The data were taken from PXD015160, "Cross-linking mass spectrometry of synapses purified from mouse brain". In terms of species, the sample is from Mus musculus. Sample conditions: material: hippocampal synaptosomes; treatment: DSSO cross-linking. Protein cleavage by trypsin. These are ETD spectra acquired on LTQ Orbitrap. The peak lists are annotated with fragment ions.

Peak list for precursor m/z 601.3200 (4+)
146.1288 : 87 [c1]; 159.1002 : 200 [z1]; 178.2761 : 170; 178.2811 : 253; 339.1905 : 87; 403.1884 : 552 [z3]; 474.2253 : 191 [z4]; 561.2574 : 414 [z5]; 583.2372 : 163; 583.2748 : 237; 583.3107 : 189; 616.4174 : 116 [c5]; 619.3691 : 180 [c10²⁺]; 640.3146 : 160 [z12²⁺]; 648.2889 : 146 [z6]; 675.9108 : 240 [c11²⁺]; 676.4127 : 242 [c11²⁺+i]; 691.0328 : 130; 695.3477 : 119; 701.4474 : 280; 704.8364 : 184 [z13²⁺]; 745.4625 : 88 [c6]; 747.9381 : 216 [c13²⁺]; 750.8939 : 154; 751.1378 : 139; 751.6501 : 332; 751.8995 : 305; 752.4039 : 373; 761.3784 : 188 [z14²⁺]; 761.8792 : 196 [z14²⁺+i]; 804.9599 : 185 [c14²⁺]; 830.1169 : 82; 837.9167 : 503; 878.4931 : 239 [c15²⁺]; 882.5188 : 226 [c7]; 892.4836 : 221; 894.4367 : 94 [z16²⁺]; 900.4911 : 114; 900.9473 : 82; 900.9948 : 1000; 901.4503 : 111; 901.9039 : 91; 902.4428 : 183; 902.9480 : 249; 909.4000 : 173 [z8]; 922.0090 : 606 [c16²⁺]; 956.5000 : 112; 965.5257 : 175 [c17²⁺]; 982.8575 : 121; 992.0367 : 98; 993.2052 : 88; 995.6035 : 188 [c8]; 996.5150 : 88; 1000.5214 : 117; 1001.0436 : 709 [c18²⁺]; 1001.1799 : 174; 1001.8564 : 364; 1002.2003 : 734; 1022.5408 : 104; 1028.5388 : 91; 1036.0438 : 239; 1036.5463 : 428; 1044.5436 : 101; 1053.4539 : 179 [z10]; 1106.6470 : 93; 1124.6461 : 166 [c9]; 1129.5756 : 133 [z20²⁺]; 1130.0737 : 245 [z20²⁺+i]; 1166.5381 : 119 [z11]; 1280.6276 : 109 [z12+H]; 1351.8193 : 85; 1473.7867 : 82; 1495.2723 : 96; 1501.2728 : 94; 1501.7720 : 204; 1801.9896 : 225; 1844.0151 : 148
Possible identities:
1) KLPFLEHLELIGSNFSSAM(ox)PR 0.99
Molecular formula: C109H172N28O31S; Monoisotopic mass: 2401.2464 Da; Share of listed intensity explained: 42%; Cleavages seen: 15 of 20; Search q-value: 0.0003; Protein match: F-box and leucine-rich repeat protein 18 (Fbxl18, E9PYR1); Protein's organism: Mus musculus